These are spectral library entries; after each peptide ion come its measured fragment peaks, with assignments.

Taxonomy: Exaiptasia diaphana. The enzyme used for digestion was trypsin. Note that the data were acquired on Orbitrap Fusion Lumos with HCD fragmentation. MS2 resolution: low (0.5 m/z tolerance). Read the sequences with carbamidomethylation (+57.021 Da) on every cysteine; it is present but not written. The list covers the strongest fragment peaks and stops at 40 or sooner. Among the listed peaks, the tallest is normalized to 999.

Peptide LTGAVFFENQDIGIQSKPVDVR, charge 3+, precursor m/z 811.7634
	120.18	632 "imm(F)"
	129.12	670
	136.04	551
	147.08	472
	175.13	477 "y1"
	185.19	355
	187.19	415 "a2"
	215.14	383 "b2"
	230.15	308
	244.17	383 "a3"
	254.19	366 "b3-H2O"
	260.17	325
	268.21	397
	274.25	999 "y2"
	301.28	545
	339.27	328
	343.26	317 "b4"
	355.20	435
	359.20	484
	367.27	588
	414.31	314
	454.27	300
	466.37	346
	585.37	705 "y5"
	586.37	331 "y5 isotope"
	617.46	304
	706.48	332
	793.52	432
	800.46	390 "y7"
	803.67	347
	805.73	332
	849.59	398 "y15^2"
	923.24	640 "y16^2"
	928.53	328 "y8"
	996.74	664 "y17^2"
	1098.70	546 "y10"
	1099.72	463 "y10 isotope"
	1150.61	701
	1151.64	611
	1263.77	362
Confidence: 99%

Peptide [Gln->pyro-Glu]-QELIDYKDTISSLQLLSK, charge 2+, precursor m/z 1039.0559
	120.12	612
	129.11	847 "y1-H2O"
	130.17	585
	136.10	584 "imm(Y)"
	147.10	511 "y1"
	175.14	471
	183.15	425
	199.16	451
	201.09	425
	215.24	395
	234.17	999 "y2"
	242.13	410
	244.21	537
	274.07	384
	326.13	473 "a3"
	342.21	695
	347.26	696 "y3"
	354.27	575 "b3"
	355.18	484
	439.30	641 "a4"
	460.33	484 "y4"
	467.27	672 "b4"
	582.31	654 "b5"
	588.41	447 "y5"
	601.39	497
	712.43	414
	718.44	650
	745.36	449 "b6"
	748.65	540 "y13^2"
	788.44	408 "y7"
	862.58	529 "y15^2"
	875.55	896 "y8"
	988.52	951 "b8"
	989.54	529 "b8 isotope"
	1089.60	970 "y10"
	1090.66	450 "y10 isotope"
	1204.73	932 "y11"
	1205.76	417 "y11 isotope"
	1332.78	434 "y12"
	1333.85	450 "y12 isotope"
Confidence: 99%

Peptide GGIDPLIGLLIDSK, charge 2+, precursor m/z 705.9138
	120.09	999
	129.14	375 "y1-H2O"
	130.09	261
	136.07	333
	147.12	243 "y1"
	169.13	275
	175.17	378
	183.18	359
	186.07	285
	201.15	256
	211.17	241
	221.15	325
	228.21	286 "b3"
	229.17	304
	244.16	291
	249.18	246
	339.24	273
	387.29	540
	399.22	230
	452.32	258
	486.30	400 "y9^2"
	649.37	551 "y12^2"
	650.36	270
	666.38	348 "b7"
	672.43	229
	688.43	328 "y6"
	745.46	507 "y7"
	748.43	389
	759.51	268
	858.56	421 "y8"
	877.50	763
	878.54	338
	898.63	232
	955.56	704
	956.57	408
	963.59	316
	976.53	229
	1068.67	520 "y10"
	1069.69	293 "y10 isotope"
	1219.63	233
Confidence: 98%

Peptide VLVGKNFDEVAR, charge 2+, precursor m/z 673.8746
	120.12	282 "imm(F)"
	129.14	999
	130.11	277
	136.08	281
	147.11	326
	175.16	326 "y1"
	185.20	758 "a2"
	186.15	402
	200.14	206
	201.14	226
	213.21	849 "b2"
	226.17	233
	244.13	389
	444.24	225
	474.28	310 "y4"
	509.32	399
	509.92	431
	518.46	462 "y9^2"
	530.55	207
	559.28	252
	566.57	285
	567.69	397
	568.29	359
	579.55	486
	589.33	240 "y5"
	624.47	432 "y11^2"
	656.36	240
	664.88	299 "p-H2O^2"
	736.45	354 "y6"
	850.48	778 "y7"
	851.52	427 "y7 isotope"
	871.45	246
	920.51	476
	1017.58	957
	1018.57	671
	1019.56	226
	1035.57	960 "y9"
	1036.60	414 "y9 isotope"
	1134.66	444 "y10"
	1135.61	385 "y10 isotope"
Confidence: 99%

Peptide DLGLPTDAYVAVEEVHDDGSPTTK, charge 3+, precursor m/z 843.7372
	120.12	189
	129.14	178 "y1-H2O"
	136.10	225 "imm(Y)"
	143.15	139
	171.15	147
	199.23	147
	201.26	497 "a2"
	229.15	539 "b2"
	230.16	133
	242.19	145
	286.20	999 "b3"
	287.18	116
	314.20	247
	371.22	157
	385.22	255
	399.33	115 "b4"
	446.33	132 "y4"
	520.31	192
	548.31	232
	590.38	114 "y6"
	647.35	152
	705.42	137 "y7"
	711.49	133
	718.44	147
	743.11	149 "y14^2"
	792.54	134 "y15^2"
	820.42	166 "y8"
	914.55	145
	952.54	133
	957.46	287 "y9"
	958.49	169 "y9 isotope"
	967.14	137 "y18^2"
	1036.70	176
	1056.63	155 "y10"
	1057.65	120 "y10 isotope"
	1066.21	410 "y20^2"
	1067.13	164
	1185.61	120 "y11"
	1314.65	176 "y12"
	1484.71	157 "y14"
Confidence: 99%